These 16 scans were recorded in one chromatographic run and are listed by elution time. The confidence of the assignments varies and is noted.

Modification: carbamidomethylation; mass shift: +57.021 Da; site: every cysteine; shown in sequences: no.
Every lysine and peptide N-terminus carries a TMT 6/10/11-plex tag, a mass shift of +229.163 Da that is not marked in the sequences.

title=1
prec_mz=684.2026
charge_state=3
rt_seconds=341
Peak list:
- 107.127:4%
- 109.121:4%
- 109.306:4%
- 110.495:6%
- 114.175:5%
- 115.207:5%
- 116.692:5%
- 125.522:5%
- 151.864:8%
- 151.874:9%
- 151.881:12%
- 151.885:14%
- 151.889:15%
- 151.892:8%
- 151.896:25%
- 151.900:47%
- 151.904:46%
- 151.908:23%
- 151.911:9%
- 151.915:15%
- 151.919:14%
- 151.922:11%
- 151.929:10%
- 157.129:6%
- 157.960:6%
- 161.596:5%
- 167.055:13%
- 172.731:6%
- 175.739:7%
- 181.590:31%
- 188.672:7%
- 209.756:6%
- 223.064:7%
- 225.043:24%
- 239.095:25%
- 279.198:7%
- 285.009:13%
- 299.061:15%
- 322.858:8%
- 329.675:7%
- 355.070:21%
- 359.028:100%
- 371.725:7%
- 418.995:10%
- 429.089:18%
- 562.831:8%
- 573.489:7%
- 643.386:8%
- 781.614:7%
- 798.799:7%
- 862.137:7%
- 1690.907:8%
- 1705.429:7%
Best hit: unidentified

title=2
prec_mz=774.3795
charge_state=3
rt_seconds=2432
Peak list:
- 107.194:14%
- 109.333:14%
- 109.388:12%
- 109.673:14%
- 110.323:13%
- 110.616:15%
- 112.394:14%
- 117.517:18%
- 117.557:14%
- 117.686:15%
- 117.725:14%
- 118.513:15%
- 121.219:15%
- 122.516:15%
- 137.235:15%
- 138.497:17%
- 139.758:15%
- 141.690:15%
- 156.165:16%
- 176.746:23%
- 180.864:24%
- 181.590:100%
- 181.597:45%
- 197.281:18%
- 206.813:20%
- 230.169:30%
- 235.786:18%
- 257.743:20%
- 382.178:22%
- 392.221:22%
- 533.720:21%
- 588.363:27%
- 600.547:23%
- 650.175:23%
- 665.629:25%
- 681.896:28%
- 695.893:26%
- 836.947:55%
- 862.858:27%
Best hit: unidentified

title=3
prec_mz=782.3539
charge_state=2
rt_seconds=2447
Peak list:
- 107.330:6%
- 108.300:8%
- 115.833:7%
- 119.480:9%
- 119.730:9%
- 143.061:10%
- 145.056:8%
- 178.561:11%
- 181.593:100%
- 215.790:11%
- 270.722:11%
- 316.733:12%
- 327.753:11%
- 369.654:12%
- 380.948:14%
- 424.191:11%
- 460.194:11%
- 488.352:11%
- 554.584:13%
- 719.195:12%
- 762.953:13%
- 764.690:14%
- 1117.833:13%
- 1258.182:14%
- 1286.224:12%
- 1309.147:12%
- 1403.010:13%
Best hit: no peptide assigned

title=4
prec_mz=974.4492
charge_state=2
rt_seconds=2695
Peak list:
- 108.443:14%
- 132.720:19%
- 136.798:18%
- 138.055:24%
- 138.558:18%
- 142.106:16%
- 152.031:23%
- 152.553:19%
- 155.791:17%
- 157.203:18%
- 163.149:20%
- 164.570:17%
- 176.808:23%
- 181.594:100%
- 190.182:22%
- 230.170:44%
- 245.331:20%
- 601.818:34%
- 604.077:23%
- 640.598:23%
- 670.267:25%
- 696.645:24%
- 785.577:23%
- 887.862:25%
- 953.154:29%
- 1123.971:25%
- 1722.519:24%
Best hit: no confident match

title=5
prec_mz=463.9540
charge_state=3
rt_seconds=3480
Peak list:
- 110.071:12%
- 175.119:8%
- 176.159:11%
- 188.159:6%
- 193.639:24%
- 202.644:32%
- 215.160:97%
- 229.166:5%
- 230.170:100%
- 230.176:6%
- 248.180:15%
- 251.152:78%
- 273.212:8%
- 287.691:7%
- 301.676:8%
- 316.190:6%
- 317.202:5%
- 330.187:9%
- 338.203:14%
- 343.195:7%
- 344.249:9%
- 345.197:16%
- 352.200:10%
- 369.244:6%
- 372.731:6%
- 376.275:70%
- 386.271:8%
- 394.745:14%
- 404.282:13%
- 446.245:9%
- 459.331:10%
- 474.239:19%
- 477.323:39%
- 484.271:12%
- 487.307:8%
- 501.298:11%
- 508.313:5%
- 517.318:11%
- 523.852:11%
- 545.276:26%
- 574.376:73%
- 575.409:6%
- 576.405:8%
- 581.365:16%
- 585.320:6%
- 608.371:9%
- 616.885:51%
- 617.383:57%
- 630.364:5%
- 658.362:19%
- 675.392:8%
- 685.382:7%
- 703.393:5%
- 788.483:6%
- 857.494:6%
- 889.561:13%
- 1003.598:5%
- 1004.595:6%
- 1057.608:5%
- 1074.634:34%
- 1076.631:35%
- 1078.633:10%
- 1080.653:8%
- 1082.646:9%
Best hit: no confident match

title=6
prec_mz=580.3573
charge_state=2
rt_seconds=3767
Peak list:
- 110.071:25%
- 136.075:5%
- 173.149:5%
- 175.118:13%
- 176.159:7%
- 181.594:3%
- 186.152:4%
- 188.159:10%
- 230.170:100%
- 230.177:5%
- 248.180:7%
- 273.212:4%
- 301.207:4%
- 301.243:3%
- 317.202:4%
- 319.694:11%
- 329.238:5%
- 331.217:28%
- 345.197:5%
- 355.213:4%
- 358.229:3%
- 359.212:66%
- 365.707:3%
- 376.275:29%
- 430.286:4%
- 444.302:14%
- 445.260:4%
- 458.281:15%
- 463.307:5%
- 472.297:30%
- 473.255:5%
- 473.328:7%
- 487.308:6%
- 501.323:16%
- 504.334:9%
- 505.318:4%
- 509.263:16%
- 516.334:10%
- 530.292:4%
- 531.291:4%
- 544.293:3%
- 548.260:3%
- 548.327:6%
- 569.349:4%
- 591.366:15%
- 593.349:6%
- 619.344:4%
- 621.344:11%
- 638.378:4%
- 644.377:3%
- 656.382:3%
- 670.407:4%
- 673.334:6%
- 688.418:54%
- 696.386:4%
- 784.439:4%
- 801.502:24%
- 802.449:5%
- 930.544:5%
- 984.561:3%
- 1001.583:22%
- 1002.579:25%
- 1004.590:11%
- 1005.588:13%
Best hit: ELPGASK
Match confidence: 0.35
Other contenders: EPLGASK (0.05); something else (0.60)
The peaks leave doubt about the order of one residue pair.
Assigned peaks for the leading candidate:
whole tag 230.170
a1 331.217
b1 359.212
y1 376.275
a2 444.302
y2 463.307
b2 472.297
y3-H2O 516.334
b3 569.349
y4 591.366
y5-H2O 670.407
y5 688.418
b6 784.439
y6 801.502

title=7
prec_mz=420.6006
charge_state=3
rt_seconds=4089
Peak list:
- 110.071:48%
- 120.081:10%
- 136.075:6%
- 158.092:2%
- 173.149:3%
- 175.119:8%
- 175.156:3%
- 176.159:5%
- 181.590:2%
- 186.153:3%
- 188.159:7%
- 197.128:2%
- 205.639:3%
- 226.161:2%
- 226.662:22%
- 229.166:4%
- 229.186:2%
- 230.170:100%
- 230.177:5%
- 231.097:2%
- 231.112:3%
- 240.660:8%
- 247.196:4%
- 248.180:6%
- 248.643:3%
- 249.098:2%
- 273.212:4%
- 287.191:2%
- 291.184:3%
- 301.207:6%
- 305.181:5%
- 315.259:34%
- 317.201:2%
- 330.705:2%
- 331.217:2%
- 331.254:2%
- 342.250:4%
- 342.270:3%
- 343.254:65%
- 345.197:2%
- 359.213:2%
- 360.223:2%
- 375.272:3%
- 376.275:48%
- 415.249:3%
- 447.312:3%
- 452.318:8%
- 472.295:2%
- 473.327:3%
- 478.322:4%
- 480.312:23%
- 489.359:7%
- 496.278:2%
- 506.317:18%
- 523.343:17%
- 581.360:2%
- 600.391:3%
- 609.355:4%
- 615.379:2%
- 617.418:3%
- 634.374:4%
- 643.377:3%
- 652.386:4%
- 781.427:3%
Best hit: no reliable match

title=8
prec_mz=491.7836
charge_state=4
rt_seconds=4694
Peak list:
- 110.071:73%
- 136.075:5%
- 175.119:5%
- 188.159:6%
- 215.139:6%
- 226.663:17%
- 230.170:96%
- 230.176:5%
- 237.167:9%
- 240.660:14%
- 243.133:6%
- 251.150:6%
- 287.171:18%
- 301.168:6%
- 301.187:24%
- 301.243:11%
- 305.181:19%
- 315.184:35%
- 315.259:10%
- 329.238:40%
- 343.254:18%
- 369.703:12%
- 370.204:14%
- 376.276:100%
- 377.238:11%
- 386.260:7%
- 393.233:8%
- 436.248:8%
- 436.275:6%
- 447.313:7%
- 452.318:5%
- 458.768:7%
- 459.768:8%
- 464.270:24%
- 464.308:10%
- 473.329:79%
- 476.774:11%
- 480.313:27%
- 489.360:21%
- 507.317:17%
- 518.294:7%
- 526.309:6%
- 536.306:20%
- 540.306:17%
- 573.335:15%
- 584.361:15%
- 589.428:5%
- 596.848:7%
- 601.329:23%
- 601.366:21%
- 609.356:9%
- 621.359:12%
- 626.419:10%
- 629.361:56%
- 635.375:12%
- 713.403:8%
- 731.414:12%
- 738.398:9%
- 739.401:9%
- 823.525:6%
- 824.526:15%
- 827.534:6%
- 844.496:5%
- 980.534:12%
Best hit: ARPEPAEVLHVCK
Match confidence: 0.60
Other contenders: something else (0.40)
Assigned peaks:
H immonium 110.071
whole tag 230.170
y1 376.276
y2-H2O 518.294
y2 536.306
b8++ 540.306
b9++ 596.848
y3 635.375
b7 980.534

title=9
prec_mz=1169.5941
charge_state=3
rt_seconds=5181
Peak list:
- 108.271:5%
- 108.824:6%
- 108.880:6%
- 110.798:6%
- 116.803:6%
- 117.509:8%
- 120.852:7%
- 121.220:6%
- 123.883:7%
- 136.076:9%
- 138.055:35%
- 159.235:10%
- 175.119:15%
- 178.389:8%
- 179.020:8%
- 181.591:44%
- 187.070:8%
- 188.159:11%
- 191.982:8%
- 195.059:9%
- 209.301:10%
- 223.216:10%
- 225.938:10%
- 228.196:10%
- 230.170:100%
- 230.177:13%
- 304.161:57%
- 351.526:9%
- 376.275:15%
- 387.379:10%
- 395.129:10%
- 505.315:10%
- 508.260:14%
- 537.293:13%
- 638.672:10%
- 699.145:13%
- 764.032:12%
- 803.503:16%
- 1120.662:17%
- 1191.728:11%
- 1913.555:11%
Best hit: unassigned

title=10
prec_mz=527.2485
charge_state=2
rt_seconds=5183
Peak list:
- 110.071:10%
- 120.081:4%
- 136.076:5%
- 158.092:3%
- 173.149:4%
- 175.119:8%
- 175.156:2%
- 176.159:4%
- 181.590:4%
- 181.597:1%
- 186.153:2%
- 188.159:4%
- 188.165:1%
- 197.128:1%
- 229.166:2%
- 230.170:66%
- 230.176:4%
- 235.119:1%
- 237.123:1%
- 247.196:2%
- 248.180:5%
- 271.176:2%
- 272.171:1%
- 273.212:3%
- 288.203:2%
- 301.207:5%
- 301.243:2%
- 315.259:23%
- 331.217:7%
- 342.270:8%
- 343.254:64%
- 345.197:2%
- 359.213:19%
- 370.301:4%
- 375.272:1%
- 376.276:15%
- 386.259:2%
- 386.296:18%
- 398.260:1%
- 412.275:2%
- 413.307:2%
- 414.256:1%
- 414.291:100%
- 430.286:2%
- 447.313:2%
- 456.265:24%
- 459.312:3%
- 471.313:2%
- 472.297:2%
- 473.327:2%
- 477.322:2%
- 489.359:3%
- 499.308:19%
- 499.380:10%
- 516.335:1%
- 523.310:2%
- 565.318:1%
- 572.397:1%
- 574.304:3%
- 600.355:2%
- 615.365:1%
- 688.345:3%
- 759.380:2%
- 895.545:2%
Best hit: no peptide assigned

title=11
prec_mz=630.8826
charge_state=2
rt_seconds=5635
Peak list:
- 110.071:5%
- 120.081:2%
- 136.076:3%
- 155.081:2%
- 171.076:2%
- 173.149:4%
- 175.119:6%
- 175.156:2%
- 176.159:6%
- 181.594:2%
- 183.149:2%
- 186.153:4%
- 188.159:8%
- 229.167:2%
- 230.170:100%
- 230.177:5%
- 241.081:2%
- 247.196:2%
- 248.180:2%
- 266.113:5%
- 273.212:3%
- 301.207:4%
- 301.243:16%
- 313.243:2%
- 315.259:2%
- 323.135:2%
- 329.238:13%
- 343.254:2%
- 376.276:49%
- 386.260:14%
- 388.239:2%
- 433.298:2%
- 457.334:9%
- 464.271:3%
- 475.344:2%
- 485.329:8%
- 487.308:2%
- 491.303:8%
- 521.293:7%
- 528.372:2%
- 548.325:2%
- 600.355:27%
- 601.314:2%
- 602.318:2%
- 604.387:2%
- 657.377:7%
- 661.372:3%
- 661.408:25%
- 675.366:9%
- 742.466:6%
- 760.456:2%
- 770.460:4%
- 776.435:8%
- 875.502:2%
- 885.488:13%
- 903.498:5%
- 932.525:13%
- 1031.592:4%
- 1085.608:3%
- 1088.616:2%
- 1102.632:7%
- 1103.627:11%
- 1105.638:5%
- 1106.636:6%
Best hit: EIQGIDK
Match confidence: 0.30
Other contenders: something else (0.70)
Assigned peaks:
whole tag 230.170
y1 376.276
y2 491.303
b3 600.355
y3 604.387
b4 657.377
y4 661.408
a5 742.466
b5 770.460
b6 885.488

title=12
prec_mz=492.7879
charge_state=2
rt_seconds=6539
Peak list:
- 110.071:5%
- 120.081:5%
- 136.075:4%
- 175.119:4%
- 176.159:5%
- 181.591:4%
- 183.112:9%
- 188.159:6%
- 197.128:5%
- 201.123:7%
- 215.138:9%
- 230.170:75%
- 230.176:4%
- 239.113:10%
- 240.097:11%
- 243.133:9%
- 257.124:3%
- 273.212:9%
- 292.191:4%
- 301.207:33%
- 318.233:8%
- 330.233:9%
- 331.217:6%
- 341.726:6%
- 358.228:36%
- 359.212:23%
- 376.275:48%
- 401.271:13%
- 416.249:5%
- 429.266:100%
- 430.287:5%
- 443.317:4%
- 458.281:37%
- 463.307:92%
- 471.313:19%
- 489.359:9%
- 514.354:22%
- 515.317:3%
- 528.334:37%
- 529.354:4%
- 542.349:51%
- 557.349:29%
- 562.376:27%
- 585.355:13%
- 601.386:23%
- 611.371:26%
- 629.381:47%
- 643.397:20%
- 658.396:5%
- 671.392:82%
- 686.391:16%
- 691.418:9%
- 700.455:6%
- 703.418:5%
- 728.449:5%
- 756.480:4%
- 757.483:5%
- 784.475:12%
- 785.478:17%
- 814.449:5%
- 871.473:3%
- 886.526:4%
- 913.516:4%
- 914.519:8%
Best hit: not identified

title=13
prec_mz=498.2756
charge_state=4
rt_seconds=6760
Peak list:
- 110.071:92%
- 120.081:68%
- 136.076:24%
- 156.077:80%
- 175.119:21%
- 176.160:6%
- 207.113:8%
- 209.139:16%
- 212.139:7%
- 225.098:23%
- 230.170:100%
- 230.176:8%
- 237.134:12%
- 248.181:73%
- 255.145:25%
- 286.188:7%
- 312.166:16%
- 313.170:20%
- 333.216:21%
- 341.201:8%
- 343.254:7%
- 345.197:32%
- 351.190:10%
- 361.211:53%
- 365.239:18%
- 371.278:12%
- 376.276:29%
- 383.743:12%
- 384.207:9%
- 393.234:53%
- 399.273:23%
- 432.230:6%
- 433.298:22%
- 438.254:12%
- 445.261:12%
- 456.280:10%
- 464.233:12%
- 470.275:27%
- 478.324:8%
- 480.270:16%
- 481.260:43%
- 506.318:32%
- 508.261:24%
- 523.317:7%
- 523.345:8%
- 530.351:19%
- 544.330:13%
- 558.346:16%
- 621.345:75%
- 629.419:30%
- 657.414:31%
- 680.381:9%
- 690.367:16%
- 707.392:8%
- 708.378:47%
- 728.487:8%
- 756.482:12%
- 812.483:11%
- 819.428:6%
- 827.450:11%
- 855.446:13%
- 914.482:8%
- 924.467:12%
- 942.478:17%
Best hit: unidentified

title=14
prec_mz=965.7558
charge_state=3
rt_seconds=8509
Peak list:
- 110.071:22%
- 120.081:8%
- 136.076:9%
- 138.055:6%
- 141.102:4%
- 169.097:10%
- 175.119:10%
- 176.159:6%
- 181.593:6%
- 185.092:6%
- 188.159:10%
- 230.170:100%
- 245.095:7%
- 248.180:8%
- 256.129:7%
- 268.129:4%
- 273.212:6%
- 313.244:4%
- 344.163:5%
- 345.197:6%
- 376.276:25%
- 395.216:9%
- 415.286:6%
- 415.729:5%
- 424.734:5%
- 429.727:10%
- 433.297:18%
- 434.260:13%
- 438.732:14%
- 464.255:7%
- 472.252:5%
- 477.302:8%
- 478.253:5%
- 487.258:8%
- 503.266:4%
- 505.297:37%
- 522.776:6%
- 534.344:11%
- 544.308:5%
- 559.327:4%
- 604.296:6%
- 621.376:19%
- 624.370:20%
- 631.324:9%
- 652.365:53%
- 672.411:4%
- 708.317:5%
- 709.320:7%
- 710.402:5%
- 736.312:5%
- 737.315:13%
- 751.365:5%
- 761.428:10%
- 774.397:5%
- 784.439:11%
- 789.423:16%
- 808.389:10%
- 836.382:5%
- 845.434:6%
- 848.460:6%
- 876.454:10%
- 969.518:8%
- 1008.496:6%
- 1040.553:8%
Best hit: no peptide assigned
Part of the spectrum fits: FGAFHSPALEDADFDGKPM[Oxidation]VLVAGQYSTGK (4+, m/z 965.50): y1 376.276, y2 433.297, b2 434.260, b3 505.297, y3 534.344, y4 621.376, b4 652.365, y5 784.439, b5 789.423, b6 876.454, y7 969.518, y8 1040.553

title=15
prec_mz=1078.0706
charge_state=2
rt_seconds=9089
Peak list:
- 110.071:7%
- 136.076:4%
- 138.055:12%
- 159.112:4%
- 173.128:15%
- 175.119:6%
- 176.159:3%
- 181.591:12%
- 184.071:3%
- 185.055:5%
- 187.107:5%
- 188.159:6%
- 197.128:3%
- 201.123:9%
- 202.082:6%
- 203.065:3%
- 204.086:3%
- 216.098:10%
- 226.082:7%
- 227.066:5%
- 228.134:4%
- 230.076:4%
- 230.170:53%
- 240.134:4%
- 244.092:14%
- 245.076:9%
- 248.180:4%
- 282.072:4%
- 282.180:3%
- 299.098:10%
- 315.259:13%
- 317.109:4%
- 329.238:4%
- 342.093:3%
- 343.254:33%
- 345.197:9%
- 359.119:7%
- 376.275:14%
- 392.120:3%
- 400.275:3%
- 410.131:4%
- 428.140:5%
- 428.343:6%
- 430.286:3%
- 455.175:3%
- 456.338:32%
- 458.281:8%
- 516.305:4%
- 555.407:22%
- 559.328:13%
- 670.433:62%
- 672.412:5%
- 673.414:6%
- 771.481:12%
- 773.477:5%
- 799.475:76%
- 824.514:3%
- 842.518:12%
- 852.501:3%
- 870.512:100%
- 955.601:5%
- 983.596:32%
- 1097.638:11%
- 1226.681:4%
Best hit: no peptide assigned

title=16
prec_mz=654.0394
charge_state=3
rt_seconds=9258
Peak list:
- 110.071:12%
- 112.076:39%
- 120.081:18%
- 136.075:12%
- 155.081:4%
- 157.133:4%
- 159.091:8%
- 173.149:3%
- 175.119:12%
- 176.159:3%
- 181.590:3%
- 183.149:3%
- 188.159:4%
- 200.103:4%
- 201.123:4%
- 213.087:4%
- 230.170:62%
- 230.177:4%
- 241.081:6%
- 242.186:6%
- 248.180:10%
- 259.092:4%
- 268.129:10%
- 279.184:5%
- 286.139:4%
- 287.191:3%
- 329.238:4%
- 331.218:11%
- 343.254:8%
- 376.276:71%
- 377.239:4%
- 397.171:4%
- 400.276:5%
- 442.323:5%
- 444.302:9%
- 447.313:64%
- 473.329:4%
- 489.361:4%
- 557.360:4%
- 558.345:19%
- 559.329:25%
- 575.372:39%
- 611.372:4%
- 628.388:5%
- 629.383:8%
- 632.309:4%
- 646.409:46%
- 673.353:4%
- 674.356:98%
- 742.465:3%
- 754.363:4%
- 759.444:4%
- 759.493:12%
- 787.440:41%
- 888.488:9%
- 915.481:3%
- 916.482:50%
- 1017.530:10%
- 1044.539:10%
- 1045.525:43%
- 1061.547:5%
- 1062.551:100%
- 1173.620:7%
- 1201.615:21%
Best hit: no confident match

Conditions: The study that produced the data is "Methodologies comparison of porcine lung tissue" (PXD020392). The material is from Sus scrofa domesticus. Proteins were cut into peptides with trypsin. Acquisition details: instrument Orbitrap Fusion Lumos, fragmentation HCD.